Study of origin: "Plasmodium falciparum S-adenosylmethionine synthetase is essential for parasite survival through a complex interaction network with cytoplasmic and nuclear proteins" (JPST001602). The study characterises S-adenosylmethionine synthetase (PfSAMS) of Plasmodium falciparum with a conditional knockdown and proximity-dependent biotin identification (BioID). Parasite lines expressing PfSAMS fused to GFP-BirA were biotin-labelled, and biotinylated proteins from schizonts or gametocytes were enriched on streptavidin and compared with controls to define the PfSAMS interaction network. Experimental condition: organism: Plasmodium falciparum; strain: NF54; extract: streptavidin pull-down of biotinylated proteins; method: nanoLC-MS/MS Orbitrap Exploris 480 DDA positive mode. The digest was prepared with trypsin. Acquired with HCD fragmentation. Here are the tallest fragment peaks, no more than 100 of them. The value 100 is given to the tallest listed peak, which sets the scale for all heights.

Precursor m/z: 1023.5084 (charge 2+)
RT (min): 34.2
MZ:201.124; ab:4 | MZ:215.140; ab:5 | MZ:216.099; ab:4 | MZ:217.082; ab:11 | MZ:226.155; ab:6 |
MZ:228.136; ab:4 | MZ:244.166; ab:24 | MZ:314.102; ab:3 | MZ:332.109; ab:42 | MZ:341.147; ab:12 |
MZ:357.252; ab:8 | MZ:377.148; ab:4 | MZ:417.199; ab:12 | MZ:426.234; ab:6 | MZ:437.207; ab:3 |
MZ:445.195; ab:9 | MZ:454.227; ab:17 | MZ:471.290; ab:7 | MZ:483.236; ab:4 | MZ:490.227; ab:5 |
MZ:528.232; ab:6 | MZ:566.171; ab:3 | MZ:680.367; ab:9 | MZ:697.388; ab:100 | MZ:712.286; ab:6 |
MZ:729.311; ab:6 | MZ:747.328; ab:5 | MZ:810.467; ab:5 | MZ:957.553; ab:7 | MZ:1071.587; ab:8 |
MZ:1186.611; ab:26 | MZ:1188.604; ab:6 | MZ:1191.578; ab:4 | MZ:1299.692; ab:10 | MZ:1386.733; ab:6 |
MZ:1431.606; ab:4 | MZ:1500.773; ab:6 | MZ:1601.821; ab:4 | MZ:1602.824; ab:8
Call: TDDITNSIN(deam)NFIPENLPK [probable]; alternatively TDDITNSINN(deam)FIPENLPK [outside chance]
Mods: deamidation on N9 | Calculated mass: 2044.9953 Da | Precursor mass error: +3.4 ppm | Share of listed intensity explained: 91% | Bond coverage: 14 of 17 | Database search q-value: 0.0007 | Neutral mass: 2045.002 Da | Residues whose order the peaks leave open: T1-D2, P13-E14, P17-K18
Ion assignments under the best match:
int(SI) 201.124
int(IT) 215.140
int(TN) 216.099
b2 217.082
y2-H2O 226.155
int(NL) 228.136
y2 244.166
b3-H2O 314.102
b3 332.109
int(PEN) 341.147
y3 357.252
int(N(deam)NF) 377.148
a4 417.199
b4 445.195
int(IPEN) 454.227
y4 471.290
int(IN(deam)NF) 490.227
b5-H2O 528.232
y6-NH3 680.367
y6 697.388
b7-H2O 729.311
b7 747.328
y7 810.467
y8 957.553
y9 1071.587
y10 1186.611
y11 1299.692
y12 1386.733
y13 1500.773
y14 1601.821
y14 M+1 1602.824